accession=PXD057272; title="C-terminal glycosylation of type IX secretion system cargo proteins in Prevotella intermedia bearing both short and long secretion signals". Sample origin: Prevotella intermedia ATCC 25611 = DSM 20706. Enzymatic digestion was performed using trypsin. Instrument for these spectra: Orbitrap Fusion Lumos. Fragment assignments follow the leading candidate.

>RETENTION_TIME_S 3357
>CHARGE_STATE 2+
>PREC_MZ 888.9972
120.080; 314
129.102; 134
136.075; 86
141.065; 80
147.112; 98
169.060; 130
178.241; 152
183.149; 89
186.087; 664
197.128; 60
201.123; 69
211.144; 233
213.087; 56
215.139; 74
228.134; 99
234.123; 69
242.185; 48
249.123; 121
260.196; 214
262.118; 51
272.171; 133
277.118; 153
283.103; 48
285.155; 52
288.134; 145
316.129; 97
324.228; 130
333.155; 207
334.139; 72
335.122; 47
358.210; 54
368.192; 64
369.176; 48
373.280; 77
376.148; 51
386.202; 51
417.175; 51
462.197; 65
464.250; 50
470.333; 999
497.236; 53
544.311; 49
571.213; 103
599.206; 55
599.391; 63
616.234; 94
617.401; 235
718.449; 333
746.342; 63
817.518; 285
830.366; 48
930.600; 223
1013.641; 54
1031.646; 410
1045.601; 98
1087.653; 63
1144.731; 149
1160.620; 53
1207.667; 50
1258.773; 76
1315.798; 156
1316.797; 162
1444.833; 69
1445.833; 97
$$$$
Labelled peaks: y1 147.112, y2 260.196, y3 373.280, y4 470.333, y5 617.401, y6 718.449, y7 817.518, y8 930.600, y9 1031.646, y10 1144.731, y11 1258.773, y12 1315.798, y13 1444.833, b2 186.087, b3 333.155, b4 462.197, b7 746.342, y1-H2O 129.102, y2-H2O 242.185, y9-H2O 1013.641, b2-NH3 169.060, b3-NH3 316.129, b6-NH3 616.234, b8-NH3 830.366, int(PL-CO) 183.149, int(LT-H2O) 197.128, int(VT) 201.123, int(PL) 211.144, int(LT) 215.139, int(NL) 228.134, int(NF-CO) 234.123, int(TF) 249.123, int(NF) 262.118, int(FE) 277.118, int(GNL) 285.155, int(PLL) 324.228, int(FEG) 334.139, int(FPL) 358.210, int(GNLT) 386.202, imm F 120.080, y12 M+1 1316.797, y13 M+1 1445.833
Suggested sequence: ANFEGNLTLVTFPLLK
ID confidence: firm, 99%
Modifications: none
Theoretical neutral mass: 1775.9822 Da
Share of listed intensity explained: 81%
Backbone bonds with an ion: 14 of 15
Order taken from the database: A1-N2